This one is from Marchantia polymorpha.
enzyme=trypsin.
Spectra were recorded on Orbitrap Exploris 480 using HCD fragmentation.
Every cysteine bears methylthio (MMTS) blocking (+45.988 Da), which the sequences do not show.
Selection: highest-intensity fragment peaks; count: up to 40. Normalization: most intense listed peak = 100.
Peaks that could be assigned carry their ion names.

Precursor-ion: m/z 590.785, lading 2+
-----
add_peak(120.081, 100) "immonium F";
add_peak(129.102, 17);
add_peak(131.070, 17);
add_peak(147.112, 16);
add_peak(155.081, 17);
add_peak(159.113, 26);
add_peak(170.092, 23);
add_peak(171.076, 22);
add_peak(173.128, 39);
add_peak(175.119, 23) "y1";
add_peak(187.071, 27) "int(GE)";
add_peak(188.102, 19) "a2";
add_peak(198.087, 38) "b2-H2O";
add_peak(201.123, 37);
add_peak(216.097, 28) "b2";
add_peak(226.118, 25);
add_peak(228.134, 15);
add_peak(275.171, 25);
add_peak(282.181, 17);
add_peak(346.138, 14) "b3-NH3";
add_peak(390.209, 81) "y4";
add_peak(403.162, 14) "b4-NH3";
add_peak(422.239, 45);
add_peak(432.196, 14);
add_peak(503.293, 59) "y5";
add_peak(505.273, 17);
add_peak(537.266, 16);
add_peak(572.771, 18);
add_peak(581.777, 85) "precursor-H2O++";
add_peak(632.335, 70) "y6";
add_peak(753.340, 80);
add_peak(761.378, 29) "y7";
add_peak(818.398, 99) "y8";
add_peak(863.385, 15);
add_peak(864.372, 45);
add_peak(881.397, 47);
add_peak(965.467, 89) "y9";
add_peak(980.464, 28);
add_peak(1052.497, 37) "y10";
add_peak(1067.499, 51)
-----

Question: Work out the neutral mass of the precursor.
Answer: (m/z − 1.00728) × 2 = 1179.555 Da.

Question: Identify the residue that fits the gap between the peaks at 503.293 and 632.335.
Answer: A gap of 129.042 fits glutamate (E), residue mass 129.043.

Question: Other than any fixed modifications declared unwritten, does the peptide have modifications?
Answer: No, none.

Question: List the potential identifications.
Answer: QSFGEEIGASR - high, 90%

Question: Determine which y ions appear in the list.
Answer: y1, y4, y5, y6, y7, y8, y9 and y10.

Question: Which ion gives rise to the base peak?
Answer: The peak at m/z 120.081 belongs to immonium F, i.e. the immonium ion of phenylalanine.

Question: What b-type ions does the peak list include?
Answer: b2.

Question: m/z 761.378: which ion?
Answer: The peak at m/z 761.378 comes from y7, that is, the last 7 residues (EEIGASR), charge 1+.